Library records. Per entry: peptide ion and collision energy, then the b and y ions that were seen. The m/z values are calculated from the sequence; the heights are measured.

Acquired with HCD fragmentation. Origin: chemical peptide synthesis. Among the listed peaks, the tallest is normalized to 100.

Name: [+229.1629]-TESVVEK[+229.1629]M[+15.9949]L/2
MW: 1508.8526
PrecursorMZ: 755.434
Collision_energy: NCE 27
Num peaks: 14
331.218 48 b1
460.260 82 b2
547.292 29 b3
616.369 92 b7(2+)
636.395 56 y3
646.361 42 b4
689.886 100 b8(2+)
745.429 58 b5
765.438 35 y4
864.506 45 y5
874.472 47 b6
963.575 15 y6
1050.607 34 y7
1179.649 26 y8

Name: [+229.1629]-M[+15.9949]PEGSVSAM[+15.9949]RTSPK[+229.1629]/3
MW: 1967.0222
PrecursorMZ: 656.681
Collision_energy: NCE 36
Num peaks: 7
376.276 20 y1
377.206 100 b1
473.328 100 y2
560.361 60 y3
661.408 60 y4
683.372 40 y11(2+)
796.419 100 y13(2+)

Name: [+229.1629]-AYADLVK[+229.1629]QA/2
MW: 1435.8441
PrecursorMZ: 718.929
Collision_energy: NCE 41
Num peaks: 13
301.207 34 b1
464.271 22 b2
535.308 12 b3
575.371 29 y3
610.376 12 b7(2+)
650.335 100 b4
674.440 13 y4
763.419 43 b5
787.524 16 y5
862.487 24 b6
902.551 7 y6
973.588 7 y7
1136.651 6 y8

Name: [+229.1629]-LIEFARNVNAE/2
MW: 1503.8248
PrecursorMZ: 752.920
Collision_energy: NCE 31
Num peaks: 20
148.060 4 y1
219.098 12 y2
333.140 12 y3
343.254 100 b1
456.338 42 b2
480.297 27 b6(2+)
537.319 20 b7(2+)
585.381 54 b3
586.853 20 b8(2+)
643.875 86 b9(2+)
679.393 78 b10(2+)
702.353 9 y6
732.449 27 b4
773.390 14 y7
803.486 21 b5
920.458 37 y8
959.588 5 b6
1049.501 33 y9
1162.585 45 y10
1172.699 3 b8

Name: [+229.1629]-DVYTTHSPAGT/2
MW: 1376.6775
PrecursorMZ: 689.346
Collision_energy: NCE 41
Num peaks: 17
120.066 5 y1
177.087 5 y2
248.124 6 y3
345.197 76 b1
432.209 10 y5
444.266 100 b2
473.745 11 b6(2+)
517.261 27 b7(2+)
565.788 10 b8(2+)
569.268 2 y6
601.306 2 b9(2+)
607.329 88 b3
629.817 2 b10(2+)
708.377 86 b4
809.424 91 b5
946.483 8 b6
1033.515 3 b7

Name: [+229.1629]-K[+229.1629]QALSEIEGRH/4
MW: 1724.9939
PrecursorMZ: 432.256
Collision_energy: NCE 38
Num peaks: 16
156.077 100 y1
294.218 18 b1(2+)
312.178 10 y2
358.247 40 b2(2+)
369.199 30 y3
393.766 85 b3(2+)
450.308 44 b4(2+)
493.824 50 b5(2+)
498.242 48 y4
524.315 5 b10(3+)
558.345 47 b6(2+)
611.326 13 y5
614.887 3 b7(2+)
740.369 3 y6
786.524 2 b3
827.401 2 y7

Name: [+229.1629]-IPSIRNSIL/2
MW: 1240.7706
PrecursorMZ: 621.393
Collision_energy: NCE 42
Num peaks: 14
132.102 3 y1
245.186 3 y2
343.254 100 b1
398.766 13 b5(2+)
440.307 4 b2
455.787 4 b6(2+)
499.303 11 b7(2+)
527.339 25 b3
555.845 3 b8(2+)
602.362 4 y5
640.423 16 b4
715.446 4 y6
802.478 5 y7
899.531 96 y8

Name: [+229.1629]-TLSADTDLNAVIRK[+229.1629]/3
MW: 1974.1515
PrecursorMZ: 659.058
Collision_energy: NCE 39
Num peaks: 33
266.692 2 y2(2+)
323.234 2 y3(2+)
331.218 34 b1
372.768 2 y4(2+)
376.276 32 y1
408.287 6 y5(2+)
444.302 19 b2
465.308 5 y6(2+)
521.850 100 y7(2+)
531.334 15 b3
579.364 5 y8(2+)
602.371 12 b4
629.888 41 y9(2+)
687.401 5 y10(2+)
717.398 31 b5
722.920 6 y11(2+)
744.529 3 y4
766.436 18 y12(2+)
800.449 4 b13(2+)
815.566 3 y5
818.446 4 b6
822.978 18 y13(2+)
929.609 4 y6
933.473 39 b7
1042.693 3 y7
1046.557 4 b8
1157.720 2 y8
1160.600 2 b9
1231.637 2 b10
1258.768 3 y9
1373.795 2 y10
1444.832 2 y11
1531.864 1 y12

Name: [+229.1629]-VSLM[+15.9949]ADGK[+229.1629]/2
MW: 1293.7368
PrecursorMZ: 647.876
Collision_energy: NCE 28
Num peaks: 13
329.239 41 b1
376.276 4 y1
416.271 12 b2
433.297 100 y2
529.355 14 b3
548.324 9 y3
619.361 15 y4
676.390 8 b4
747.427 4 b5
766.397 9 y5
862.454 34 b6
879.481 4 y6
966.513 14 y7

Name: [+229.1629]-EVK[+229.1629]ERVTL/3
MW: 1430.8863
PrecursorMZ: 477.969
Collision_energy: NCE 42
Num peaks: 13
132.102 25 y1
233.150 36 y2
332.218 3 y3
359.213 50 b1
408.273 100 b3(2+)
458.281 18 b2
472.794 63 b4(2+)
487.813 4 y6(2+)
488.319 17 y4
537.348 13 y7(2+)
550.845 10 b5(2+)
617.362 6 y5
944.582 2 b4